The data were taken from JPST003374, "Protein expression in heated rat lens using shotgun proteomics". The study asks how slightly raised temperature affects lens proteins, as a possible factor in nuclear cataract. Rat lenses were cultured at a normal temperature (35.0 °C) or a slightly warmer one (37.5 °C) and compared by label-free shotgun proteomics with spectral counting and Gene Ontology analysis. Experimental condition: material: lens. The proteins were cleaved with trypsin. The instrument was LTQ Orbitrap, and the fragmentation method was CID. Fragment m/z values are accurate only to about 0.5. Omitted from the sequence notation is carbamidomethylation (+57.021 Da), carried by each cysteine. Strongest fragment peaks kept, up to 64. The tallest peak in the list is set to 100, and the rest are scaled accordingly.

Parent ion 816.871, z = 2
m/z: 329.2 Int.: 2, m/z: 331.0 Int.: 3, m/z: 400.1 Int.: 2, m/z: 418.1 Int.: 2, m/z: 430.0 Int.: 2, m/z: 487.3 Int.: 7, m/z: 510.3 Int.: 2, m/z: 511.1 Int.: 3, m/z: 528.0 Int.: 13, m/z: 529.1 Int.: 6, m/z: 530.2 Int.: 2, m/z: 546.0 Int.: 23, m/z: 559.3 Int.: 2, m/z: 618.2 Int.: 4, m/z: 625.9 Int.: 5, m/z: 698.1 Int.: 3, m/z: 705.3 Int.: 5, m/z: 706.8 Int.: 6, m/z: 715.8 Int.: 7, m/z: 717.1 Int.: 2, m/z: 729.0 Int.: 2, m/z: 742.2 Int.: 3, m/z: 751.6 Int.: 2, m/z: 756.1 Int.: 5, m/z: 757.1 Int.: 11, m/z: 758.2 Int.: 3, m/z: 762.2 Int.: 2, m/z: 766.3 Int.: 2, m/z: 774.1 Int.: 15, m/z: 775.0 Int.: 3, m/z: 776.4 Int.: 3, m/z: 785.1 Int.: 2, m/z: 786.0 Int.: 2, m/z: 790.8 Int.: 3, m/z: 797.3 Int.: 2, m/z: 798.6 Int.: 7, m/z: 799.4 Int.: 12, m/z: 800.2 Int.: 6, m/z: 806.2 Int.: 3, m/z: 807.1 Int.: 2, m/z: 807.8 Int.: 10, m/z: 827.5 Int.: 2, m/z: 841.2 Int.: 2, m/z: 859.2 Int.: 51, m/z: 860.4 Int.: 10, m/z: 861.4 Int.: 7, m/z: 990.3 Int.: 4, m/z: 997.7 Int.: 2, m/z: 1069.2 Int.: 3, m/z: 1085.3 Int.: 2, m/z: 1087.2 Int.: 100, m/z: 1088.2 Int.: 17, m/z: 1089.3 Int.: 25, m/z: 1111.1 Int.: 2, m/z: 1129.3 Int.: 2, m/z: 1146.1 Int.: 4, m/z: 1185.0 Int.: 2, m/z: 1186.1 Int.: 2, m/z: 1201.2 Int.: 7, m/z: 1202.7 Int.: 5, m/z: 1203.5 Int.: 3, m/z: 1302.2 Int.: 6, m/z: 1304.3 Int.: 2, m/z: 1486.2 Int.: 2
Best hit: MAQTNPMPGSMGPWK (confidence 99%)
Elemental formula: C70H109N19O20S3 | Theoretical neutral mass: 1631.7258 Da | Explained intensity: 67% | Bonds covered: 11 of 14 | From protein: Beta-crystallin A3 (Cryba1, P14881) | Position in protein: 18-32 | Taxon: Rattus norvegicus | Observed mass: 1631.727 Da | Residues the ladder does not order: M1-A2, P8-G9, P13-W14
Annotation:
m/z: 329.2 Int.: 2 unassigned, m/z: 331.0 Int.: 3 b3, m/z: 400.1 Int.: 2 unassigned, m/z: 418.1 Int.: 2 unassigned, m/z: 430.0 Int.: 2 y3, m/z: 487.3 Int.: 7 unassigned, m/z: 510.3 Int.: 2 unassigned, m/z: 511.1 Int.: 3 unassigned, m/z: 528.0 Int.: 13 b5-H2O, m/z: 529.1 Int.: 6 unassigned, m/z: 530.2 Int.: 2 unassigned, m/z: 546.0 Int.: 23 b5, m/z: 559.3 Int.: 2 unassigned, m/z: 618.2 Int.: 4 y5, m/z: 625.9 Int.: 5 b6-NH3, m/z: 698.1 Int.: 3 unassigned, m/z: 705.3 Int.: 5 y6, m/z: 706.8 Int.: 6 unassigned, m/z: 715.8 Int.: 7 y13 2+, m/z: 717.1 Int.: 2 unassigned, m/z: 729.0 Int.: 2 unassigned, m/z: 742.2 Int.: 3 unassigned, m/z: 751.6 Int.: 2 unassigned, m/z: 756.1 Int.: 5 b7-H2O, m/z: 757.1 Int.: 11 b7-NH3, m/z: 758.2 Int.: 3 b7-NH3 13C, m/z: 762.2 Int.: 2 unassigned, m/z: 766.3 Int.: 2 unassigned, m/z: 774.1 Int.: 15 b7, m/z: 775.0 Int.: 3 b7 13C, m/z: 776.4 Int.: 3 unassigned, m/z: 785.1 Int.: 2 unassigned, m/z: 786.0 Int.: 2 unassigned, m/z: 790.8 Int.: 3 unassigned, m/z: 797.3 Int.: 2 unassigned, m/z: 798.6 Int.: 7 unassigned, m/z: 799.4 Int.: 12 unassigned, m/z: 800.2 Int.: 6 unassigned, m/z: 806.2 Int.: 3 unassigned, m/z: 807.1 Int.: 2 unassigned, m/z: 807.8 Int.: 10 parent-H2O 2+, m/z: 827.5 Int.: 2 unassigned, m/z: 841.2 Int.: 2 unassigned, m/z: 859.2 Int.: 51 y8, m/z: 860.4 Int.: 10 unassigned, m/z: 861.4 Int.: 7 unassigned, m/z: 990.3 Int.: 4 y9, m/z: 997.7 Int.: 2 unassigned, m/z: 1069.2 Int.: 3 y10-H2O, m/z: 1085.3 Int.: 2 unassigned, m/z: 1087.2 Int.: 100 y10, m/z: 1088.2 Int.: 17 y10 13C, m/z: 1089.3 Int.: 25 unassigned, m/z: 1111.1 Int.: 2 unassigned, m/z: 1129.3 Int.: 2 unassigned, m/z: 1146.1 Int.: 4 b11, m/z: 1185.0 Int.: 2 unassigned, m/z: 1186.1 Int.: 2 unassigned, m/z: 1201.2 Int.: 7 y11, m/z: 1202.7 Int.: 5 unassigned, m/z: 1203.5 Int.: 3 unassigned, m/z: 1302.2 Int.: 6 y12, m/z: 1304.3 Int.: 2 unassigned, m/z: 1486.2 Int.: 2 b14